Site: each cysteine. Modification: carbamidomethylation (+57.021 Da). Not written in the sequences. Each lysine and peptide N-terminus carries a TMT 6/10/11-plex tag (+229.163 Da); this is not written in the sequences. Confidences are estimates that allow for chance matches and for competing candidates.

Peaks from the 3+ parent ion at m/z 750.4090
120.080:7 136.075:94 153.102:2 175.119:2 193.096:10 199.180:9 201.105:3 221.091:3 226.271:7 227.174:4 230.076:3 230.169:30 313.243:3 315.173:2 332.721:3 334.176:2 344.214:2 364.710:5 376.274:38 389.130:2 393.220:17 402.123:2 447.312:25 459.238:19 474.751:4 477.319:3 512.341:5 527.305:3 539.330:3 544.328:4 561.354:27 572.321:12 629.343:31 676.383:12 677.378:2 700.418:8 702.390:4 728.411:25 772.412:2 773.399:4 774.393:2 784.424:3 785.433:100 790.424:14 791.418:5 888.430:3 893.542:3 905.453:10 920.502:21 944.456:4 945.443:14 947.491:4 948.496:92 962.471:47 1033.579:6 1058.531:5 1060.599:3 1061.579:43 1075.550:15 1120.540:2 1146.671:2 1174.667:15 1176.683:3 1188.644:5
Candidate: NDLGVGYLLIGDNDNAK
Probability: 99%
Modified residues: only the fixed ones | Formula: C93[13C]8H163N23[15N]2O32 | Intensity explained: 88% | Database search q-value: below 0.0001 | Neutral mass: 2248.205 Da
Ions assigned:
- immonium Y, 136.075
- internal-GY-CO, 193.096
- internal-LL-CO, 199.180
- internal-GY, 221.091
- internal-LL, 227.174
- internal-DN, 230.076
- intact tag, 230.169
- internal-GYL, 334.176
- b1, 344.214
- y1, 376.274
- internal-GDND, 402.123
- y2, 447.312
- b2, 459.238
- a3, 544.328
- y3, 561.354
- b3, 572.321
- b4, 629.343
- y4, 676.383
- a5, 700.418
- b5, 728.411
- y5-H2O, 772.412
- y5-NH3, 773.399
- b6, 785.433
- y5, 790.424
- y6-NH3, 888.430
- y6, 905.453
- a7, 920.502
- y7-H2O, 944.456
- y7-NH3, 945.443
- b7, 948.496
- y7, 962.471
- a8, 1033.579
- y8-NH3, 1058.531
- b8, 1061.579
- y8, 1075.550
- a9, 1146.671
- b9, 1174.667
- y9, 1188.644

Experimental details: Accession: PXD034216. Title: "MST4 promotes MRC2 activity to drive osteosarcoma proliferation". The sample is from Homo sapiens. The sample: strain: SaOS-2; material: osteosarcoma cells; tmt mix: MST4 overexpression and empty vector control, three replicates each. Digestion: trypsin. Measured on Orbitrap Fusion (HCD).